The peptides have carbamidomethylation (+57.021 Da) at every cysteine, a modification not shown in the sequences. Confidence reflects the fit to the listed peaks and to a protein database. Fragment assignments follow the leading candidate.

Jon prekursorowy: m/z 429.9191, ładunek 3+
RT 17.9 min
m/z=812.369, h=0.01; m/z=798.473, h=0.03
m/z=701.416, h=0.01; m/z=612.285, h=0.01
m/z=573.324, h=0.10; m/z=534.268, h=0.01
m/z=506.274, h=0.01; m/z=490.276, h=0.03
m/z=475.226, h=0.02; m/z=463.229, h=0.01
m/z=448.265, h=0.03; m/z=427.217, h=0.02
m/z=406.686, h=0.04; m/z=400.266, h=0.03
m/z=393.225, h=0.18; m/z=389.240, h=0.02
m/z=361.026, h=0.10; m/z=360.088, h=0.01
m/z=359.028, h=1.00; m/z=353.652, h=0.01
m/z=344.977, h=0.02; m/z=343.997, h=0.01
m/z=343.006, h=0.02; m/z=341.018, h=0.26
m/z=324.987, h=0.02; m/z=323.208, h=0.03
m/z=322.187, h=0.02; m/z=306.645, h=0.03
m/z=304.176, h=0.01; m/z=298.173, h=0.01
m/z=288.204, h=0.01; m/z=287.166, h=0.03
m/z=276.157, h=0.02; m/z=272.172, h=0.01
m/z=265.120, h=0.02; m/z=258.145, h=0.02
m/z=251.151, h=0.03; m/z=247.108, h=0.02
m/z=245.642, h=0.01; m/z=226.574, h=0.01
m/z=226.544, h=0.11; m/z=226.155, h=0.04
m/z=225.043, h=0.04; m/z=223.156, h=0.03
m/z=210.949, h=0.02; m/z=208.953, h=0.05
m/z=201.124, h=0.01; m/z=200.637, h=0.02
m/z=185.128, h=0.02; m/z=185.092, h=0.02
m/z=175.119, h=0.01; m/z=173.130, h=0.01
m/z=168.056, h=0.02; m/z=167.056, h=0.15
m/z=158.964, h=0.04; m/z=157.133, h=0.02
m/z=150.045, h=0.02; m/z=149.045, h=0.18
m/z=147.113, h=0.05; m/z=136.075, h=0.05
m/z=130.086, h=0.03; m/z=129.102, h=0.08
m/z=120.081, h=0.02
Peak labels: 129.10 y1-H2O | 130.09 y1-NH3 | 147.11 y1 | 223.16 a2 | 245.64 b5²⁺ | 251.15 b2 | 258.15 y2-H2O | 276.16 y2 | 287.17 y5²⁺ | 304.18 b3-H2O | 322.19 b3 | 389.24 y3 | 393.23 b4 | 448.27 y8²⁺ | 490.28 b5 | 573.32 y5 | 701.42 y6 | 798.47 y7
Top hit: HLAAPPKPSIEK (confidence 99%)
Modified residues: none | Bond coverage: 9 of 11 | Protein: Calnexin (FOMPIDRAFT_1040529, S8FQB4) | Measured neutral mass: 1286.735 Da | Order not shown by the fragments: H1-L2, P8-S9

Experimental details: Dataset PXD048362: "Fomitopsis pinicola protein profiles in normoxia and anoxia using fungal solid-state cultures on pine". Biological source: Fomitopsis pinicola. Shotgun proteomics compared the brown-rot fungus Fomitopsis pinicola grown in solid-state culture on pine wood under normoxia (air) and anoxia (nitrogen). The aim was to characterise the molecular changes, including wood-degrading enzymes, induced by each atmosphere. The proteins had been digested by trypsin. The mass spectrometer was Orbitrap Exploris 480.